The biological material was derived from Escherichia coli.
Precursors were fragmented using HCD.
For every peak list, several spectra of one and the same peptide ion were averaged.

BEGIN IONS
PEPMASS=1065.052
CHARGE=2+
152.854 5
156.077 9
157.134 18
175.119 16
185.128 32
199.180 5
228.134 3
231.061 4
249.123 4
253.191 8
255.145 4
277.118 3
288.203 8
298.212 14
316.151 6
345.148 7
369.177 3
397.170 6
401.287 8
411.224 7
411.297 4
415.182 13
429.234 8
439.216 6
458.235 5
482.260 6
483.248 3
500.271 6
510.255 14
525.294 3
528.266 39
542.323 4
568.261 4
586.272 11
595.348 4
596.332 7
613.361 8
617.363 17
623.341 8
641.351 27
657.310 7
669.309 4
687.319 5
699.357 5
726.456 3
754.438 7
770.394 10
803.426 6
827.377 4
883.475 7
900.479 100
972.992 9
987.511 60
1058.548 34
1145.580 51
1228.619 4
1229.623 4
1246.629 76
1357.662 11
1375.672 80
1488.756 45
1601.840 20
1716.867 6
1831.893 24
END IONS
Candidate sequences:
* ALIN(deam)DLLETSASPGESEILR (0.99)
Elemental formula: C91H153N23O35
Monoisotopic mass: 2128.0899 Da
Stretches of unproven order: A1-L2, G14-E15, S16-E17
Ion assignments: a2 = 157.134, y1 = 175.119, b2 = 185.128, int. N(deam)D = 231.061, y2 = 288.203, b3 = 298.212, y3 = 401.287, a5 = 500.271, b5-H2O = 510.255, b5 = 528.266, a6 = 613.361, y5 = 617.363, b6-H2O = 623.341, b6 = 641.351, b7 = 754.438, y7 = 803.426, b8 = 883.475, y8 = 900.479, y18 2+ = 972.992, y9 = 987.511, y10 = 1058.548, y11 = 1145.580, y12-H2O = 1228.619, b12 = 1229.623, y12 = 1246.629, y13-H2O = 1357.662, y13 = 1375.672, y14 = 1488.756, y15 = 1601.840, y16 = 1716.867, y17 = 1831.893